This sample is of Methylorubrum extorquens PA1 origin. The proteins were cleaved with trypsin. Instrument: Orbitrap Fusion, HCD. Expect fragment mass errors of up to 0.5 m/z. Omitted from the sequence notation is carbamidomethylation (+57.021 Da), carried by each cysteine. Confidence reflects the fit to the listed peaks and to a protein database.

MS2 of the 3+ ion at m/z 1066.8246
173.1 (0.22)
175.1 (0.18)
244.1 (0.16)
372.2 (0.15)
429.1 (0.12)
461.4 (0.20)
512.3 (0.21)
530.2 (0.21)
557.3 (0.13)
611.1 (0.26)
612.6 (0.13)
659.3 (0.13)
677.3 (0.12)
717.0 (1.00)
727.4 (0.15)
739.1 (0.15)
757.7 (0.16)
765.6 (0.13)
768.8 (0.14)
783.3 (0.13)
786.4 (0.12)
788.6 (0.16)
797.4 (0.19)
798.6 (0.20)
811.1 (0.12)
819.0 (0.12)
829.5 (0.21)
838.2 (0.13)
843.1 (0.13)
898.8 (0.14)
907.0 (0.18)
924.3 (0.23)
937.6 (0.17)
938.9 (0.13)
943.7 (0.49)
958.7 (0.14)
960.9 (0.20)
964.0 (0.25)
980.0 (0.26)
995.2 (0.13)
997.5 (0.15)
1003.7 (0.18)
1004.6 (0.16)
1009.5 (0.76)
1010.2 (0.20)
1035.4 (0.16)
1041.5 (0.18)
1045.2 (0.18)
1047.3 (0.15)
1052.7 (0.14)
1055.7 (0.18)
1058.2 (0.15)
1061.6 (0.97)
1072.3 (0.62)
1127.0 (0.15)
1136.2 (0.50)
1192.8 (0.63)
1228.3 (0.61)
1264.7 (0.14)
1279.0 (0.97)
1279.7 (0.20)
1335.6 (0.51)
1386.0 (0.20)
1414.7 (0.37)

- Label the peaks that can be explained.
  y1 +R	175.1
y8^2+	461.4
y12	1335.6
y13^2+ +P	717.0
y16^2+ +ENH	907.0
y17^2+ +N	964.0
y19^2+ +SE	1072.3
y20^2+ +Q	1136.2
y21^2+ +L	1192.8
y22^2+ +A	1228.3
y23^2+ +T	1279.0
y25^2+ +TL	1386.0
y28^3+ +AQG	1009.5
b1 +[Carbamyl]-E	173.1
b2 +A	244.1
b3 +Q	372.2
b4 +G	429.1
b5 +T	530.2
y6-17	677.3
b5-18	512.3
b7-17	727.4
b8-18	797.4

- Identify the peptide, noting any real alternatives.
  [Carbamyl]-EAQGTLTALQSENENHPDIADRASSETDR
P(correct): 85%
Alternative assignments: other (15%)